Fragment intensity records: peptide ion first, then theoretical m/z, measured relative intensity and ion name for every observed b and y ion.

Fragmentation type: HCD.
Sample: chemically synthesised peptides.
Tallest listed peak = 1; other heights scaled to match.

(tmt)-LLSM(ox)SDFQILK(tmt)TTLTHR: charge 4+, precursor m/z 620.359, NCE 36
599.877  1.000 y(8)(2+)
656.419  0.950 y(9)(2+)
892.465  0.600 b(6)
720.448  0.550 y(10)(2+)
543.335  0.410 y(7)(2+)
456.338  0.380 b(2)
793.983  0.370 y(11)(2+)
175.119  0.230 y(1)
690.406  0.230 b(4)
728.405  0.220 y(6)
343.254  0.180 b(1)
1039.533  0.120 b(7)
1167.592  0.110 b(8)
413.226  0.100 y(3)
627.357  0.100 y(5)
895.012  0.090 y(13)(2+)
777.438  0.080 b(5)
312.178  0.040 y(2)
1085.663  0.030 y(7)
437.949  0.020 y(9)(3+)
364.706  0.010 y(6)(2+)

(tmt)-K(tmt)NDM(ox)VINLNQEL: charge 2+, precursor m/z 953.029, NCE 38
645.368  1.000 b(7)(2+)
816.498  0.507 b(3)
588.347  0.394 b(6)(2+)
587.428  0.211 b(1)
758.932  0.211 b(9)(2+)
701.910  0.197 b(8)(2+)
132.102  0.155 y(1)
1062.602  0.127 b(5)
701.471  0.084 b(2)
963.533  0.084 b(4)
1289.729  0.084 b(7)
1175.686  0.070 b(6)
389.203  0.042 y(3)
822.961  0.042 b(10)(2+)
503.246  0.028 y(4)
887.482  0.028 b(11)(2+)
1402.813  0.028 b(8)
261.145  0.014 y(2)
1516.856  0.014 b(9)

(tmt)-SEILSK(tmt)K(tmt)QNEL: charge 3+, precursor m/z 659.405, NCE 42
446.245  1.000 b(2)
559.329  0.680 b(3)
672.413  0.440 b(4)
317.202  0.400 b(1)
830.506  0.330 y(10)(2+)
860.504  0.300 y(5)
759.445  0.260 b(5)
709.443  0.210 y(8)(2+)
652.901  0.200 y(7)(2+)
765.985  0.170 y(9)(2+)
1304.794  0.110 y(7)
558.855  0.090 b(6)(2+)
132.102  0.060 y(1)
609.385  0.060 y(6)(2+)

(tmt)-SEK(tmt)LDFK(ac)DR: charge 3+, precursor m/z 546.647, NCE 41
516.310  1.000 b(5)(2+)
175.119  0.850 y(1)
607.320  0.700 y(4)
732.411  0.220 b(8)(2+)
446.245  0.140 b(2)
402.255  0.110 b(3)(2+)
589.845  0.110 b(6)(2+)
722.347  0.100 y(5)
317.202  0.090 b(1)
458.797  0.070 b(4)(2+)
596.848  0.070 y(7)(2+)
835.431  0.070 y(6)
290.146  0.060 y(2)
674.897  0.060 b(7)(2+)
460.251  0.050 y(3)
1031.614  0.020 b(5)

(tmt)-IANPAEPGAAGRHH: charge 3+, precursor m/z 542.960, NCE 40
528.334  1.000 b(3)
802.407  0.280 y(8)
705.354  0.150 y(7)
414.291  0.140 b(2)
696.424  0.120 b(5)
156.077  0.110 y(1)
343.254  0.090 b(1)
401.707  0.080 y(8)(2+)
648.332  0.070 y(6)
825.467  0.070 b(6)
577.295  0.060 y(5)
506.258  0.050 y(4)
625.387  0.040 b(4)
931.449  0.030 y(9)
293.136  0.020 y(2)
353.181  0.020 y(7)(2+)
324.670  0.010 y(6)(2+)